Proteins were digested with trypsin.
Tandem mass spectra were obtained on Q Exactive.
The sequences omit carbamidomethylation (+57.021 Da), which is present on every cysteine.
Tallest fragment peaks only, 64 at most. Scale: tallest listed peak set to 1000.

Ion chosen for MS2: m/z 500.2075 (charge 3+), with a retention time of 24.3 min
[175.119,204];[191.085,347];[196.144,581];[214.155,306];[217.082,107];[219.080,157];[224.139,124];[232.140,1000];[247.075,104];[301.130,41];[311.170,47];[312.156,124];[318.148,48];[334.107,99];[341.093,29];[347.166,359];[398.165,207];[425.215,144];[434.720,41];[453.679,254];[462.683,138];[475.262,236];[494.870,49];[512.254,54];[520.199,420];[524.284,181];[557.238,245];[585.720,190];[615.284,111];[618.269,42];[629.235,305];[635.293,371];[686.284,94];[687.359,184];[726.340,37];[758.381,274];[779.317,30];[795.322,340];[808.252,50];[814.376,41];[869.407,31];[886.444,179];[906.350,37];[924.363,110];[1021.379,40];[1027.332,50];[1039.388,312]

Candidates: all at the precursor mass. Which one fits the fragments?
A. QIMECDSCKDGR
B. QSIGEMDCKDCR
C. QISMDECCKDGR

QISMDECCKDGR, choice C. Counting the matched b and y ions gives 7 for A, 2 for B and 14 for C.

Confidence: firm
Fragment assignments: y1 = 175.119, SM-CO internal = 191.085, a2 = 214.155, SM internal = 219.080, b2-H2O = 224.139, y2 = 232.140, MD internal = 247.075, b3-H2O = 311.170, b3-NH3 = 312.156, y5++ = 318.148, SMD internal = 334.107, y3 = 347.166, y6++ = 398.165, y7-H2O++ = 453.679, y7++ = 462.683, y4 = 475.262, y8++ = 520.199, b5-H2O = 557.238, y9++ = 585.720, y5-NH3 = 618.269, y10++ = 629.235, y5 = 635.293, b6-H2O = 686.284, y6 = 795.322, y7-H2O = 906.350, y7 = 924.363, y8-H2O = 1021.379, y8 = 1039.388